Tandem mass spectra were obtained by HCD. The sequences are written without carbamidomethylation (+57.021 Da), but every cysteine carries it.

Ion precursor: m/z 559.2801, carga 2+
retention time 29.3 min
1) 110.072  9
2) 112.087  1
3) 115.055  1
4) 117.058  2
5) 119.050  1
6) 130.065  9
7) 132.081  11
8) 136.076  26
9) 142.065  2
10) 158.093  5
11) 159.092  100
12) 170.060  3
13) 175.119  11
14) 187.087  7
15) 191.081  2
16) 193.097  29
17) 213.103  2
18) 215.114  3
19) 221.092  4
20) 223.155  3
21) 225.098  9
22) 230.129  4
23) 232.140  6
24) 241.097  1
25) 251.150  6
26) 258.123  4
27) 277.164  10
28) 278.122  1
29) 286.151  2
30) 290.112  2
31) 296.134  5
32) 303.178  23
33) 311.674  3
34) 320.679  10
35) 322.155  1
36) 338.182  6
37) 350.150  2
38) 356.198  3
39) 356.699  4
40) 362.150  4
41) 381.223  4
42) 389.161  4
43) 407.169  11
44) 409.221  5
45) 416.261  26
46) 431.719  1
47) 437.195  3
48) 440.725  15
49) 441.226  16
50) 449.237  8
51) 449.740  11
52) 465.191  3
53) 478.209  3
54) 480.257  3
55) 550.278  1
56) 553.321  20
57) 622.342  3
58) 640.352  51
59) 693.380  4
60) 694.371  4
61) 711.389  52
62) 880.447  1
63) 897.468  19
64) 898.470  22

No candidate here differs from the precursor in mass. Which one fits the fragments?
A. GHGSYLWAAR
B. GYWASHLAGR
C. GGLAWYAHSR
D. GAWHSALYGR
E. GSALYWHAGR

Option B: GYWASHLAGR.

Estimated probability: 0.99
Marked peaks: {"159.092": "immonium W", "711.389": "y7", "640.352": "y6", "193.097": "a2", "136.076": "immonium Y", "416.261": "y4", "303.178": "y3", "898.470": "y8+i", "553.321": "y5", "897.468": "y8", "441.226": "y8-NH3^2+i", "440.725": "y8-NH3^2", "175.119": "y1", "407.169": "b3", "277.164": "y5^2", "320.679": "y6^2", "225.098": "int(SH)", "110.072": "immonium H", "449.237": "y8^2", "251.150": "int(HL)", "232.140": "y2", "338.182": "int(SHL)", "296.134": "int(ASH)", "409.221": "int(ASHL)", "158.093": "y1-NH3", "221.092": "b2", "230.129": "int(WA-CO)", "693.380": "y7-H2O", "389.161": "b3-H2O", "258.123": "int(WA)", "356.198": "y7^2", "622.342": "y6-H2O", "311.674": "y6-H2O^2", "215.114": "y2-NH3", "478.209": "b4", "223.155": "int(HL-CO)", "286.151": "y3-NH3", "350.150": "int(YW)", "322.155": "int(YW-CO)", "550.278": "parent-H2O^2", "278.122": "int(ASH-H2O)", "112.087": "immonium R-NH3", "880.447": "y8-NH3"}